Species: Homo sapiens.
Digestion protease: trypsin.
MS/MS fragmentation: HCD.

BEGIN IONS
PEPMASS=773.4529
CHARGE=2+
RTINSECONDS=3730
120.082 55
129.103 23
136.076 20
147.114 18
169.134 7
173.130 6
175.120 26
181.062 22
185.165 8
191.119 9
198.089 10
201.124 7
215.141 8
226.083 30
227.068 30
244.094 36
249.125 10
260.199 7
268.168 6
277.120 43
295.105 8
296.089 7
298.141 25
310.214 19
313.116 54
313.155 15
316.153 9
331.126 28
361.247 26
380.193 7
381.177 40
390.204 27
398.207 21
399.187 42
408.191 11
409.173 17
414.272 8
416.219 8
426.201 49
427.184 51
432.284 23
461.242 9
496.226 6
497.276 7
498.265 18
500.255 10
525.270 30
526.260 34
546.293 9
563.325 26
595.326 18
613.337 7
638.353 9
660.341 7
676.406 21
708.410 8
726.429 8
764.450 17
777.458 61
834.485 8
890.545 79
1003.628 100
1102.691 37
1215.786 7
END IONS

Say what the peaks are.
y1-H2O 129.103 | y1 147.114 | SL-CO internal 173.130 | SL internal 201.124 | LT internal 215.141 | b2-H2O 226.083 | b2-NH3 227.068 | b2 244.094 | y2 260.199 | DSL-H2O internal 298.141 | b3-H2O 313.116 | DSL internal 316.153 | b3 331.126 | y3 361.247 | y4-H2O 414.272 | b4-H2O 426.201 | b4-NH3 427.184 | y4 432.284 | b5-H2O 525.270 | y5-NH3 546.293 | y5 563.325 | b6-H2O 638.353 | y6 676.406 | parent-H2O++ 764.450 | y7 777.458 | y8 890.545 | y9 1003.628 | y10 1102.691 | y11 1215.786

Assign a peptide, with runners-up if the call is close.
QDSLVILTIMATLK (very high, 99%)

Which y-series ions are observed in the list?
y1, y2, y3, y4, y5, y6, y7, y8, y9, y10 and y11.